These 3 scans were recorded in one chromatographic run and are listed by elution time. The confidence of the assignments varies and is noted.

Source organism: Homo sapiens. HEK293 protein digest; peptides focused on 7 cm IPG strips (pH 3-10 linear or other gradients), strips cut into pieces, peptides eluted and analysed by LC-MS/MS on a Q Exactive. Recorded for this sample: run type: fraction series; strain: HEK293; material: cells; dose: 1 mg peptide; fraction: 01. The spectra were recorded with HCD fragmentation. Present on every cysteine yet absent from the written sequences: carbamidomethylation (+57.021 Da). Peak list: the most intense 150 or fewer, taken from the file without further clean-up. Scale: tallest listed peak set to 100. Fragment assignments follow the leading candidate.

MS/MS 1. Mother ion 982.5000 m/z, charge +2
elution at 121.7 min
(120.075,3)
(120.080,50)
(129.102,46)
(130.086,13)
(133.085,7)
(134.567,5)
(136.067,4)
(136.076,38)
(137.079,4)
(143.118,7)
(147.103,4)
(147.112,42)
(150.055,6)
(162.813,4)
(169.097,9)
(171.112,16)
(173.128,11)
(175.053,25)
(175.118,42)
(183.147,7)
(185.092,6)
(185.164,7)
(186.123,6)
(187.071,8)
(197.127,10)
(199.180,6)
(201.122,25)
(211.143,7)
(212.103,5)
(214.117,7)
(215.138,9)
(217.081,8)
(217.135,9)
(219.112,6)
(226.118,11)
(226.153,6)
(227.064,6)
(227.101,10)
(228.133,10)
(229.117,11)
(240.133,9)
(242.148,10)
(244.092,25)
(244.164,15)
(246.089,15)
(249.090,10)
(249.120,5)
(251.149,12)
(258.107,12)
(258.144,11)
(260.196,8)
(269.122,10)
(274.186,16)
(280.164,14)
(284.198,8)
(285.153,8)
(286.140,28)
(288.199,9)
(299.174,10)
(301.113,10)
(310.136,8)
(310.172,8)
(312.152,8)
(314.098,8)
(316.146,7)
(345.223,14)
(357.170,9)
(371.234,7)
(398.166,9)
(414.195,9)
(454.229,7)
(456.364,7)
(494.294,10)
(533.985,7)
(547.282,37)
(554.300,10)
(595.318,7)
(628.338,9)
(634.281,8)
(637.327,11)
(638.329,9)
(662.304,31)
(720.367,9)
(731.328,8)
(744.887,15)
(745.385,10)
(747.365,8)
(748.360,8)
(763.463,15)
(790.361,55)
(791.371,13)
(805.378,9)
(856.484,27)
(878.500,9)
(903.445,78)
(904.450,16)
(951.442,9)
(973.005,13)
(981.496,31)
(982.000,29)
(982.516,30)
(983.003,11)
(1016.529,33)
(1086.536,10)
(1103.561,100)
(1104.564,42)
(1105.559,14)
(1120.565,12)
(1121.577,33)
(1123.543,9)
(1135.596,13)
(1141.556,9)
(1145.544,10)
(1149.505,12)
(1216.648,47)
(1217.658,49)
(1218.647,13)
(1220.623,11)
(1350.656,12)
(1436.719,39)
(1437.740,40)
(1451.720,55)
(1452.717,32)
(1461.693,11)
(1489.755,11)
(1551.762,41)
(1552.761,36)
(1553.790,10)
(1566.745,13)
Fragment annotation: 136.076 imm. Y | 137.079 imm. Y iso1 | 143.118 a2 | 171.112 b2 | 175.118 y1 | 274.186 y2 | 284.198 b3 | 286.140 internal GEV | 301.113 internal QDG | 414.195 internal GIQD | 547.282 y5 | 662.304 y6 | 747.365 b7 | 790.361 y7 | 791.371 y7 iso1 | 903.445 y8 | 904.450 y8 iso1 | 973.005 precursor-18(2+) | 982.000 precursor(2+) | 1016.529 y9 | 1086.536 y10-17 | 1103.561 y10 | 1104.564 y10 iso1 | 1105.559 y10 iso2 | 1216.648 y11 | 1217.658 y11 iso1 | 1436.719 y13 | 1551.762 y14 | 1552.761 y14 iso1
Top hit: IGIQDGYLSLLQDSGEVR with an M+1 precursor 0.60; or IGIQ[+0.9840]DGYLSLLQDSGEVR 0.30

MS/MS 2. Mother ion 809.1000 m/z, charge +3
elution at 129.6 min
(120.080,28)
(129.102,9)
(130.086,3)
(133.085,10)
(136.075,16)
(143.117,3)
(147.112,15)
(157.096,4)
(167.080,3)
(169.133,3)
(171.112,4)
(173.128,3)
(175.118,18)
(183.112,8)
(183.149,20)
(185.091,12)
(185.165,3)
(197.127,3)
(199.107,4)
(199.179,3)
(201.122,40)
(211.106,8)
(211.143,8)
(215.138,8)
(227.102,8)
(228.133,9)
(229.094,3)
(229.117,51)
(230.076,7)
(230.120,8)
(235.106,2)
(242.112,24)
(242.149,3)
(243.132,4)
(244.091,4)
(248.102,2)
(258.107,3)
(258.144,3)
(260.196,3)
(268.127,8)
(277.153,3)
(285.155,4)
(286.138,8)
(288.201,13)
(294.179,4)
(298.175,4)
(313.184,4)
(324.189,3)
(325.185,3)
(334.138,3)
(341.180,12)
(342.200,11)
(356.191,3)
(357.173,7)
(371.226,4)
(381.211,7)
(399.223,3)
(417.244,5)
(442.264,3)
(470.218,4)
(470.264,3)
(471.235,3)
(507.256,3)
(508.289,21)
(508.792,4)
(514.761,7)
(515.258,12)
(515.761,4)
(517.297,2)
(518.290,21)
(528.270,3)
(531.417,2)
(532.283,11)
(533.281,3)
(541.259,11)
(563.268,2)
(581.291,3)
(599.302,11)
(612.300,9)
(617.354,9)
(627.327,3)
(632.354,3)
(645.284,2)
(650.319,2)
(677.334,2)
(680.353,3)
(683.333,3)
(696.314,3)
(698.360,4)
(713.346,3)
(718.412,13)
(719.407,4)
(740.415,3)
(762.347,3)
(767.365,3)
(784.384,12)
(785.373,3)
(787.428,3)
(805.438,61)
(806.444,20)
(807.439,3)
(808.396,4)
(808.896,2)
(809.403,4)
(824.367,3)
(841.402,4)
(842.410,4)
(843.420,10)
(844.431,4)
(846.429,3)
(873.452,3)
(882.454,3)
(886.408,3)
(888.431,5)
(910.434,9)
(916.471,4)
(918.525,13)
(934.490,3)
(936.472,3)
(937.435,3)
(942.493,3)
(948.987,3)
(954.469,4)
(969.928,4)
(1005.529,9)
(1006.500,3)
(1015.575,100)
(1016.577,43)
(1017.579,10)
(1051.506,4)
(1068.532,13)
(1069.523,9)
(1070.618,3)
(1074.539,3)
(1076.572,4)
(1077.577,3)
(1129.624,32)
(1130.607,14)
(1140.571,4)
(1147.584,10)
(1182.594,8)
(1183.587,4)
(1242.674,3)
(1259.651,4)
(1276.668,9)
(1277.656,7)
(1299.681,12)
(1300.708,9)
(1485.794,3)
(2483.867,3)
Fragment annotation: 143.117 internal GL-28 | 157.096 internal PS-28 | 167.080 internal PS-18 | 171.112 internal GL | 175.118 y1 | 183.149 internal IP-28 | 185.091 internal PS | 197.127 internal TL-18 | 201.122 a2 | 211.106 b2-18 | 211.143 internal IP | 215.138 internal TL | 229.117 b2 | 230.120 b2 iso1 | 242.149 internal AGL | 243.132 internal EL | 244.091 internal EN | 268.127 internal PST-18 | 286.138 internal PST | 288.201 y2 | 298.175 internal IPS | 324.189 b3-18 | 342.200 b3 | 356.191 internal NAGL | 357.173 internal AGLN[+0.9840] | 399.223 internal IPST | 417.244 y3 | 508.289 y9(2+) | 508.792 y9(2+) iso1 | 518.290 y4 | 599.302 internal PSTLAE | 617.354 y5 | 627.327 b6 | 718.412 y6 | 740.415 b7 | 787.428 y7-18 | 805.438 y7 | 806.444 y7 iso1 | 918.525 y8 | 1015.575 y9 | 1016.577 y9 iso1 | 1017.579 y9 iso2 | 1130.607 y10 | 1182.594 b12 | 1277.656 b13-18 | 1300.708 y12 | 1485.794 y14
Top hit: EVIPSTLAENAGLN[+0.9840]PISTVTELR 0.60; or EVIPSTLAENAGLNPISTVTELR with an M+1 precursor 0.30

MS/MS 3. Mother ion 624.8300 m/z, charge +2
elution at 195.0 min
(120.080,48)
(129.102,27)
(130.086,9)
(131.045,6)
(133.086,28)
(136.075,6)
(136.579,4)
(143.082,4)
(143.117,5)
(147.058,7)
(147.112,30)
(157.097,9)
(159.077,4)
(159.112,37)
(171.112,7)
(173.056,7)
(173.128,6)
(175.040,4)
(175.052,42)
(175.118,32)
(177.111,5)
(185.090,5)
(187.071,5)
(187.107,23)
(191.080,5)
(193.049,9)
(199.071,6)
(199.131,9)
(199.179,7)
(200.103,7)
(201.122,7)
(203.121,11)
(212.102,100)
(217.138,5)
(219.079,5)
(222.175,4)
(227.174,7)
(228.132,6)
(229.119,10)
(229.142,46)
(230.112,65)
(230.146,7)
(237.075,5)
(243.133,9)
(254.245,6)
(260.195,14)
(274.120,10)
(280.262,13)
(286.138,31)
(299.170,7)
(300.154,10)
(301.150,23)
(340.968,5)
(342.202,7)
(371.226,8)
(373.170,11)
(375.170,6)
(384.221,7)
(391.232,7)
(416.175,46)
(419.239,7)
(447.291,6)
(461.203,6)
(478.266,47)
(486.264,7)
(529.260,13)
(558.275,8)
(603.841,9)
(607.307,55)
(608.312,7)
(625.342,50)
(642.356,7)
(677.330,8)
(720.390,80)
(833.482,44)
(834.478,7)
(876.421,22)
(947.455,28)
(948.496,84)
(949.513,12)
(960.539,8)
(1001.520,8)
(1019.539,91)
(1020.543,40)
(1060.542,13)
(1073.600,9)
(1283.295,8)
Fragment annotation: 129.102 y1-18 | 130.086 y1-17 | 131.045 b1 | 143.117 internal VA-28 | 147.112 y1 | 159.077 internal AD-28 | 171.112 internal VA | 187.071 internal AD | 199.179 internal LI-28 | 201.122 internal DL-28 | 212.102 b2-18 | 219.079 internal SM | 227.174 internal LI | 229.119 internal DL | 230.112 b2 | 243.133 internal IE | 260.195 y2 | 286.138 internal VAD | 300.154 internal ADL | 301.150 b3 | 342.202 internal DLI | 391.232 y3 | 416.175 b4 | 461.203 internal IESM | 478.266 y4 | 529.260 b5 | 607.307 y5 | 608.312 y5 iso1 | 720.390 y6 | 833.482 y7 | 834.478 y7 iso1 | 948.496 y8 | 1001.520 y9-18 | 1019.539 y9 | 1020.543 y9 iso1
Top hit: [+43.0058]-SVADLIESMLK 0.90